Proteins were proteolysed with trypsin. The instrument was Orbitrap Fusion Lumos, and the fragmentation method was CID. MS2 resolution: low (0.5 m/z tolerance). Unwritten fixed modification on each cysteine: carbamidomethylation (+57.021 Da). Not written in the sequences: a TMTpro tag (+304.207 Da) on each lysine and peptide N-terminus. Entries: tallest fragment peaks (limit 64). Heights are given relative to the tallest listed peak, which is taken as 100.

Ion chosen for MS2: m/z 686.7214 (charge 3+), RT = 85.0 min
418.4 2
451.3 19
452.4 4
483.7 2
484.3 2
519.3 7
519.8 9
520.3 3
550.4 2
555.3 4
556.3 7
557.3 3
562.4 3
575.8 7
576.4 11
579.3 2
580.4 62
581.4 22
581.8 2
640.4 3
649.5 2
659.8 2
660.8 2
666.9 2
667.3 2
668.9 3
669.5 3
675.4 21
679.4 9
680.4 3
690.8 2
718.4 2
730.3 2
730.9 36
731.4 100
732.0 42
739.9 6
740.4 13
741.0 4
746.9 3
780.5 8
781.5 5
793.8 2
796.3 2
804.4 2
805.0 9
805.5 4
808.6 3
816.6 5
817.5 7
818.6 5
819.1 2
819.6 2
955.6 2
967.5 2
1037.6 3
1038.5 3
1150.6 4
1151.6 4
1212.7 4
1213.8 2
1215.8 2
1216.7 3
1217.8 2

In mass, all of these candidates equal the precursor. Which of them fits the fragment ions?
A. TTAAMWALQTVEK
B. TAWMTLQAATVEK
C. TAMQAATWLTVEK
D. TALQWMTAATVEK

Final answer: A, TTAAMWALQTVEK. Matched ions (b and y): 8 for A, 4 for B, 4 for C and 5 for D.

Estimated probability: 99%
Assigned peaks: 451.3: y1+ | 580.4: y2+ | 679.4: y3+ | 780.5: y4+ | 649.5: b4+ | 1037.6: b7+ | 519.8: b7++ | 1150.6: b8+ | 739.9: b11++ | 804.4: b12++ | 562.4: y2-H2O+ | 732.0: y10-H2O++ | 730.9: b11-H2O++ | 550.4: a3+ | 452.4: y1+ 13C | 581.4: y2+ 13C | 680.4: y3+ 13C | 781.5: y4+ 13C